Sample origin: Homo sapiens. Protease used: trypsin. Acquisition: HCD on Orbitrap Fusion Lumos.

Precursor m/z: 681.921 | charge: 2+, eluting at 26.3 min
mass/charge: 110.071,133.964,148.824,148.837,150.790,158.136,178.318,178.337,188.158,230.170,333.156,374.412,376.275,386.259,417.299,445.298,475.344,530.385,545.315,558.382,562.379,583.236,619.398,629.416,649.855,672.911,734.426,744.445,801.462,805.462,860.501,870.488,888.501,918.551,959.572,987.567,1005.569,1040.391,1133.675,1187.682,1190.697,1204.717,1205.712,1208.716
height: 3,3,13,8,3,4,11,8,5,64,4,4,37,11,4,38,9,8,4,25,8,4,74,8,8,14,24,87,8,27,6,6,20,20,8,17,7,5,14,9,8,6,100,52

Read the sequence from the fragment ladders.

The precursor ion (m/z 681.921, charge 2+) has a neutral mass of 1361.827 Da.

The y ladder begins at 19.018 (water plus a proton) and is read from the C-terminus:
y1 376.275: +357.257 = K(+229.16)
y2 475.344: +99.069 = V
y3 562.379: +87.035 = S
y4 619.398: +57.019 = G
y5 734.426: +115.028 = D
y6 805.462: +71.036 = A
y7 918.551: +113.089 = L/I
From the end of the y ladder to the whole peptide (MH+): 444.28 = a mass that would fit K(+229.16) + S

b ions, from the N-terminus, starting at a proton (1.007):
b2 445.298: +444.291 = a mass that would fit K(+229.16) + S
b3 558.382: +113.084 = L/I
b4 629.416: +71.034 = A
b5 744.445: +115.029 = D
b6 801.462: +57.017 = G
b7 888.501: +87.039 = S
b8 987.567: +99.066 = V
The gap from the last b ion to the whole peptide (MH+, less water) is 357.26, which corresponds to K(+229.16)

Result: [444.291 Da]LADGSVK(+229.16), incomplete where a mass is shown. I and L are not distinguished.

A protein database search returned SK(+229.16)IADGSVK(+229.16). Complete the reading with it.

444.291: SK(+229.16), 444.290 by calculation
Peptide mass: 1361.828 Da (calculated).

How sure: almost certain, 99%
Peak labels: tag ion (230.170); y1 (376.275); a2 (417.299); b2 (445.298); y2 (475.344); a3 (530.385); b3 (558.382); y3 (562.379); y4 (619.398); b4 (629.416); precursor-H2O^2+ (672.911); y5 (734.426); b5 (744.445); b6 (801.462); y6 (805.462); a7 (860.501); b7-H2O (870.488); b7 (888.501); y7 (918.551); a8 (959.572); b8 (987.567)